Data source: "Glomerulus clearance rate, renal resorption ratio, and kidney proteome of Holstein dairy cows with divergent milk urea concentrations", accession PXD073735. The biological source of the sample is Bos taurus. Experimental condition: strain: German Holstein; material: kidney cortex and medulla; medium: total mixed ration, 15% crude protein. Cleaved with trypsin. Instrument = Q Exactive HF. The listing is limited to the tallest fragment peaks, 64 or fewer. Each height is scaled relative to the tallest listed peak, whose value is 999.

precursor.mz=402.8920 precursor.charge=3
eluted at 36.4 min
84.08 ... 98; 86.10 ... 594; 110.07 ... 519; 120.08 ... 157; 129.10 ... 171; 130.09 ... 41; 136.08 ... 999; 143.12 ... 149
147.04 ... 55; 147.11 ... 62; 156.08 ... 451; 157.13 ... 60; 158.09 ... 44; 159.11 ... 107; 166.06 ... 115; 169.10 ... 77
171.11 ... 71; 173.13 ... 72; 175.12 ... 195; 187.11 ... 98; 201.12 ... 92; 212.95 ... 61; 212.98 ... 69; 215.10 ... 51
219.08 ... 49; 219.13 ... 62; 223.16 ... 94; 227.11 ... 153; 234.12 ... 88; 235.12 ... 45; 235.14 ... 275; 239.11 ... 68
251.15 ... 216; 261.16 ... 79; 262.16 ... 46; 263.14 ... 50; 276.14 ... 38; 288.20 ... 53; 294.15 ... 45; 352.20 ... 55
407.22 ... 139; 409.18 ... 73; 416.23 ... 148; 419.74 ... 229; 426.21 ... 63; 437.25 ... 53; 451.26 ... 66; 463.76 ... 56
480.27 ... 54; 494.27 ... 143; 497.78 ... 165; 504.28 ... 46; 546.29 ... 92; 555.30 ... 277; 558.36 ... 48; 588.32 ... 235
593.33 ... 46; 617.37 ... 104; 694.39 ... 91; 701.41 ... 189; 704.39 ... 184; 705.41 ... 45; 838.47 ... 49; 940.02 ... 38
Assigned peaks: [(156.08, "y1 +H"), (227.11, "y2 +A"), (437.25, "y4 +PI"), (219.13, "y4++"), (494.27, "y5 +G"), (593.33, "y6 +V"), (694.39, "y7 +T"), (416.23, "y8++ +H"), (263.14, "b2 +YV"), (407.22, "y8-H2O++"), (463.76, "y9-H2O++"), (235.14, "a2"), (173.13, "internal TV-CO"), (201.12, "internal TV"), (223.16, "internal IH-CO"), (239.11, "internal HT"), (251.15, "internal IH"), (352.20, "internal IHT"), (451.26, "internal VIHT"), (86.10, "imm. L/I"), (110.07, "imm. H"), (136.08, "imm. Y")]
Peptide call: YVIHTVGPIAH
Reliability: very strong, 99%
Close rivals: none close
Modifications: none
Elemental formula: C57H87N15O14
Calculated mass: 1205.6557 Da
Precursor error: -1.3 ppm
Bond coverage: 8 of 10
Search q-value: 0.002
Taxon: Bos taurus
Cleavage: one end was not made by the enzyme
Residues whose order the peaks leave open: Y1-V2, P8-I9